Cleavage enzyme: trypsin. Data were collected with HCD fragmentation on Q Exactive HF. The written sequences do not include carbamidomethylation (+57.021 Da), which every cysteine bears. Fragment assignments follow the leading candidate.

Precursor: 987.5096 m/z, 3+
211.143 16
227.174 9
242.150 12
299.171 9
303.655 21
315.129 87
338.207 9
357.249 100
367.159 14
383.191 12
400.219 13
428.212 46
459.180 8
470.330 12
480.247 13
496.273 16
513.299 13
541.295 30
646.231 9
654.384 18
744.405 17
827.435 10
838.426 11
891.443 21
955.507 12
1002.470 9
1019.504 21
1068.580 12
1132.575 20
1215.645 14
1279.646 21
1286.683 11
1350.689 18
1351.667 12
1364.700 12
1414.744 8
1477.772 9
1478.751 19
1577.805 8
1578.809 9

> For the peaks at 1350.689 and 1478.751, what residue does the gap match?
The interval measures 128.062 and matches glutamine (Q), residue mass 128.059.

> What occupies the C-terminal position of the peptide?
Lysine [K].

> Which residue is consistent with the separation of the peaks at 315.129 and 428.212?
A residue mass of 113.084, that of leucine or isoleucine (L/I), matches the observed gap of 113.083.

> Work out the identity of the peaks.
y3 357.249 | b3 315.129 | b4 428.212 | b5 541.295 | y8 1019.504 | y7 891.443 | y10 1279.646 | y9 1132.575 | y12 1478.751 | b6 654.384 | y11 1350.689 | y6 744.405 | internal-LP 211.143 | y10-CH4SO 1215.645 | a5 513.299 | a4 400.219 | y4 470.330 | y9-CH4SO 1068.580 | internal-QI 242.150 | y11-CH4SO 1286.683 | b8-H2O 838.426 | internal-IL 227.174 | y13 isotope 1578.809 | y8-NH3 1002.470 | internal-AVQ 299.171 | y13 1577.805 | y12-CH4SO 1414.744

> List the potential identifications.
GEQILLSDNAASLAVQAFLQM(+15.99)CNLPIK
Estimated confidence: 0.99

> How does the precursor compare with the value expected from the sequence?
With a calculated m/z of 987.5122, the error comes to -2.6 ppm.

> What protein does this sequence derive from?
Metaxin-2 (MTX2, O75431, Homo sapiens), residues 30 to 56.

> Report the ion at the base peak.
The annotation at m/z 357.249 is y3, which stands for the last 3 residues (PIK), charge 1+.

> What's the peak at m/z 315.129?
m/z 315.129 corresponds to b3, i.e. the first 3 residues (GEQ), charge 1+.